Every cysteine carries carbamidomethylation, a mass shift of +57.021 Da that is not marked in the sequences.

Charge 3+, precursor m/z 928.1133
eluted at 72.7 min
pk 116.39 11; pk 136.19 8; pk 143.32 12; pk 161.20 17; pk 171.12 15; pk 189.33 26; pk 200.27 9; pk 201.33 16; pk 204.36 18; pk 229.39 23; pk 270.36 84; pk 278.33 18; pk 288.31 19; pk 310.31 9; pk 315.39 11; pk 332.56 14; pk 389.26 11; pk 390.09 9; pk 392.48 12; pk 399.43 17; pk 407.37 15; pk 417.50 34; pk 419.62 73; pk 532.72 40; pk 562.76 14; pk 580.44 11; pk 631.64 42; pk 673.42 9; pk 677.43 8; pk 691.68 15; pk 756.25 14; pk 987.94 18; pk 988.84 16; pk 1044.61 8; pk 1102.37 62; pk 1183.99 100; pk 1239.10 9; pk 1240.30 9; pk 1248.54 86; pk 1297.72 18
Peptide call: STVEYNIFEGMECHGSPLVVISQGK as its M+1 isotope (low); alternatively STVEYN(+0.98)IFEGMECHGSPLVVISQGK (low)
Protein match: Dihydropyrimidinase-related protein 1 (Crmp1, P97427)
Location: 427-451
Observed mass: 2781.318 Da (M+1 peak)
Peaks accounted for for the leading candidate: 270.36 is b3-H2O, 419.62 is y4, 631.64 is y6, 532.72 is y5, 417.50 is b4, 189.33 is b2, 288.31 is b3, 204.36 is y2, 161.20 is a2, 399.43 is b4-H2O, 691.68 is y13^2, 332.56 is y3, 756.25 is y14^2, 315.39 is y3-NH3, 580.44 is b5, 1044.61 is y19^2, 136.19 is imm(Y), 677.43 is b6-NH3

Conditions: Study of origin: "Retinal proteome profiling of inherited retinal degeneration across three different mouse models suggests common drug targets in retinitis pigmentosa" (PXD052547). Sample: Mus musculus. Sample conditions: material: retina; genotype: RhoP23H/WT heterozygous; health: retinitis pigmentosa model (autosomal dominant). Peptides were produced with trypsin as the protease. Acquisition: HCD on Orbitrap Fusion Lumos. Low-resolution MS/MS; allow 0.5 m/z on fragment masses.